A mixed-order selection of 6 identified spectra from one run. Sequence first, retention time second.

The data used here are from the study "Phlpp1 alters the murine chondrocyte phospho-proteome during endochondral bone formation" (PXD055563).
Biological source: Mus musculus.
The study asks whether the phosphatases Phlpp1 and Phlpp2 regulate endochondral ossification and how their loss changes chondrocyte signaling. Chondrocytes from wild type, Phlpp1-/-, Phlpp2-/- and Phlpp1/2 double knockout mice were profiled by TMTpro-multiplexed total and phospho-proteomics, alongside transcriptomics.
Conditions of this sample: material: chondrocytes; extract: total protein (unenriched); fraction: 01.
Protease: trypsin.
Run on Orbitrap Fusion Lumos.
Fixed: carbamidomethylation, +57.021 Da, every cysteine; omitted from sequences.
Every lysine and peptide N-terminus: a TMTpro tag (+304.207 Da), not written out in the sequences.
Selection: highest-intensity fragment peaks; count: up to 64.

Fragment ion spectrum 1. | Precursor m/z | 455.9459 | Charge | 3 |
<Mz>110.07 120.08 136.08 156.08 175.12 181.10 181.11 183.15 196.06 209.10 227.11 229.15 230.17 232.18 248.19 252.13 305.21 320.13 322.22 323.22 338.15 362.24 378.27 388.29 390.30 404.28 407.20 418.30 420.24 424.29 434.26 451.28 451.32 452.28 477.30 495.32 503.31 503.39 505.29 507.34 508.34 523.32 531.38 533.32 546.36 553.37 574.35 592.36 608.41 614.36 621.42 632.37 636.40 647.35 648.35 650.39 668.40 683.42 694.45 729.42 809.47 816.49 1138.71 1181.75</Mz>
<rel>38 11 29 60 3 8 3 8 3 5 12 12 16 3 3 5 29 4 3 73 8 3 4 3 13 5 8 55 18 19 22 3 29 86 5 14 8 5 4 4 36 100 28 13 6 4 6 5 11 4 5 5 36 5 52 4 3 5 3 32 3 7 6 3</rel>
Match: DLDPIGK
Confidence: almost certain, 99%
Runners-up: none
Peak identities: 451.32 -> y1; 508.34 -> y2; 621.42 -> y3; 420.24 -> b1; 533.32 -> b2; 648.35 -> b3; 683.42 -> parent^2; 305.21 -> cleaved tag
RT: 74.7 min

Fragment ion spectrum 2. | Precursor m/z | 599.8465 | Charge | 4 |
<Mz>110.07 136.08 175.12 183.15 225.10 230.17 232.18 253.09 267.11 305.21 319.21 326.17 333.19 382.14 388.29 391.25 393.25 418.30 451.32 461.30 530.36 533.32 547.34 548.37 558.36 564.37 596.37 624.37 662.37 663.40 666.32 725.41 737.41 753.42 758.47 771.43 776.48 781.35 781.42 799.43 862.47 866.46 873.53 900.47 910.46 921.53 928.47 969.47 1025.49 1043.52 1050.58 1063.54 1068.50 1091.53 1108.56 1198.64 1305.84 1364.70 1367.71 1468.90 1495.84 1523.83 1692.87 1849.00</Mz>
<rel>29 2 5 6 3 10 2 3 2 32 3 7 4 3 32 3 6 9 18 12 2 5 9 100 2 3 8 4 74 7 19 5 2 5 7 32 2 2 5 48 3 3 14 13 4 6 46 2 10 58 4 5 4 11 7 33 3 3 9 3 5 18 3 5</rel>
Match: LEDHEYKPLDPK
Confidence: almost certain, 99%
Runners-up: none
Peak identities: 451.32 -> y1; 548.37 -> y2; 663.40 -> y3; 776.48 -> y4; 873.53 -> y5; 1305.84 -> y6; 1468.90 -> y7; 533.32 -> y8^3; 418.30 -> b1; 547.34 -> b2; 662.37 -> b3; 799.43 -> b4; 928.47 -> b5; 1091.53 -> b6; 1523.83 -> b7; 1849.00 -> b10; 530.36 -> y2-18; 758.47 -> y4-18; 781.42 -> b4-18; 910.46 -> b5-18; 771.43 -> a4; 900.47 -> a5; 1063.54 -> a6; 1495.84 -> a7; 225.10 -> internal-DH-28; 253.09 -> internal-DH; 267.11 -> internal-HE; 326.17 -> internal-PLD; 382.14 -> internal-EDH; 596.37 -> internal-YK; 725.41 -> internal-EYK; 862.47 -> internal-HEYK; 110.07 -> imm. H; 136.08 -> imm. Y; 305.21 -> cleaved tag
Likely co-fragmented peptide: IDFGESAR (2+), giving 175.12 -> y1; 333.19 -> y3; 666.32 -> y6; 737.41 -> b4; 781.35 -> y7; 866.46 -> b5
RT: 66.4 min

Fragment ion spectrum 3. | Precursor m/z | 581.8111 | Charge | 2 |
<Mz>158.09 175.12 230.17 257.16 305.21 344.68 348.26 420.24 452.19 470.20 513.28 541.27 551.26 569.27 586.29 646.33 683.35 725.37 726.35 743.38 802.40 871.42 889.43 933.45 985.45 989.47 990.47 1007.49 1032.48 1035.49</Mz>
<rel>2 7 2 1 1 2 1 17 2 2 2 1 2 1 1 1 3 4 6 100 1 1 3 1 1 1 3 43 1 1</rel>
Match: DPGGGGGSVR
Confidence: almost certain, 99%
Runners-up: none
Peak identities: 175.12 -> y1; 646.33 -> y8; 743.38 -> y9; 420.24 -> b1; 802.40 -> b7; 889.43 -> b8; 158.09 -> y1-17; 257.16 -> y2-17; 725.37 -> y9-18; 726.35 -> y9-17; 871.42 -> b8-18; 305.21 -> cleaved tag
RT: 24.3 min

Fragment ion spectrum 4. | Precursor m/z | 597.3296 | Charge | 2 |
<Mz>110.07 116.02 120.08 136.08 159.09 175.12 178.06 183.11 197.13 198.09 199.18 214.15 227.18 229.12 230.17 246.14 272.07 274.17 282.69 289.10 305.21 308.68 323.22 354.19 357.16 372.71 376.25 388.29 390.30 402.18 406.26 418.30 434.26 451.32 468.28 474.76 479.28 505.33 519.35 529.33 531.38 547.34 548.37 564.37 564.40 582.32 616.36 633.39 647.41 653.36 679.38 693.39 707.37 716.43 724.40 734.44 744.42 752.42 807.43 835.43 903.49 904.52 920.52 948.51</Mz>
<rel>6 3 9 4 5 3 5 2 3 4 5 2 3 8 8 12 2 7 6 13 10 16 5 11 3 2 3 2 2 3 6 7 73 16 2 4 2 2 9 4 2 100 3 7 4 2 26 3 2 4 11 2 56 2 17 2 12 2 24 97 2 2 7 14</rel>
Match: EICQLLN
Confidence: highly likely, 85%
Runners-up: none
Peak identities: 246.14 -> y2; 434.26 -> b1; 547.34 -> b2; 707.37 -> b3; 835.43 -> b4; 948.51 -> b5; 229.12 -> y2-17; 529.33 -> b2-18; 406.26 -> a1; 519.35 -> a2; 679.38 -> a3; 807.43 -> a4; 920.52 -> a5; 199.18 -> internal-LL-28; 227.18 -> internal-LL; 289.10 -> internal-CQ; 402.18 -> internal-ICQ; 305.21 -> cleaved tag
RT: 91.6 min

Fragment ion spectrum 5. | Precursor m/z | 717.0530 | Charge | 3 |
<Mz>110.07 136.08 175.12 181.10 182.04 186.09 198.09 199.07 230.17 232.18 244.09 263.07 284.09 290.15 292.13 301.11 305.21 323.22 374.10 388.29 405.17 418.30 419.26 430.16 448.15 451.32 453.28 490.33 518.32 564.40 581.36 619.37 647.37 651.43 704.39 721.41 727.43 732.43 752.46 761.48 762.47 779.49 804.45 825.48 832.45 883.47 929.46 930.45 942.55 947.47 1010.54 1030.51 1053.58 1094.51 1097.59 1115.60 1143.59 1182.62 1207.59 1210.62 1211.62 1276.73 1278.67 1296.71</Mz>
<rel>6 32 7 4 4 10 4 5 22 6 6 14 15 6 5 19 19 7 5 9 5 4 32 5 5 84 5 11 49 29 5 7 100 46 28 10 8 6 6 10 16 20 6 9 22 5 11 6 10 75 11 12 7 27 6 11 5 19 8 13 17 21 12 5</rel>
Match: NVEGQDM[+15.9949]LYQSLK
Confidence: almost certain, 99%
Runners-up: none
Peak identities: 451.32 -> y1; 564.40 -> y2; 651.43 -> y3; 779.49 -> y4; 942.55 -> y5; 419.26 -> b1; 518.32 -> b2; 647.37 -> b3; 704.39 -> b4; 832.45 -> b5; 947.47 -> b6; 1094.51 -> b7; 1207.59 -> b8; 761.48 -> y4-18; 762.47 -> y4-17; 929.46 -> b6-18; 930.45 -> b6-17; 1030.51 -> b7-64; 1143.59 -> b8-64; 490.33 -> a2; 619.37 -> a3; 804.45 -> a5; 186.09 -> internal-GQ; 244.09 -> internal-QD; 263.07 -> internal-DM[+15.9949]; 292.13 -> internal-YQ; 301.11 -> internal-GQD; 430.16 -> internal-EGQD; 448.15 -> internal-GQDM[+15.9949]; 136.08 -> imm. Y; 305.21 -> cleaved tag
RT: 78.1 min

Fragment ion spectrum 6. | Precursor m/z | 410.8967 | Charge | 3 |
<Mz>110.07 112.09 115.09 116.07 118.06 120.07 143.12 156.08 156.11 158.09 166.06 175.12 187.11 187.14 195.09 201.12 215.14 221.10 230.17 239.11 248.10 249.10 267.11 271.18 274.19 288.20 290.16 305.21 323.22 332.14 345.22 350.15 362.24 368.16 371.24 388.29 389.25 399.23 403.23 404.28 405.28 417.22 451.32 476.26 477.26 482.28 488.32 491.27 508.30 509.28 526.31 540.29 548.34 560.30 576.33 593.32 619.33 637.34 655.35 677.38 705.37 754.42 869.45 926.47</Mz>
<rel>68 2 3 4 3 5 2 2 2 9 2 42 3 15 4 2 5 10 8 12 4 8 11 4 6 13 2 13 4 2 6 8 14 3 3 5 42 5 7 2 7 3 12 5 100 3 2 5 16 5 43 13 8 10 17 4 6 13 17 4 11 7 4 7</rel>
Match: GDVEHTIR
Confidence: almost certain, 99%
Runners-up: none
Peak identities: 175.12 -> y1; 288.20 -> y2; 389.25 -> y3; 526.31 -> y4; 655.35 -> y5; 754.42 -> y6; 869.45 -> y7; 362.24 -> b1; 477.26 -> b2; 576.33 -> b3; 705.37 -> b4; 158.09 -> y1-17; 271.18 -> y2-17; 371.24 -> y3-18; 508.30 -> y4-18; 509.28 -> y4-17; 637.34 -> y5-18; 548.34 -> a3; 677.38 -> a4; 187.14 -> internal-TI-28; 215.14 -> internal-TI; 221.10 -> internal-HT-18; 239.11 -> internal-HT; 249.10 -> internal-EH-18; 267.11 -> internal-EH; 350.15 -> internal-EHT-18; 368.16 -> internal-EHT; 110.07 -> imm. H; 112.09 -> imm. R-17; 305.21 -> cleaved tag
RT: 33.3 min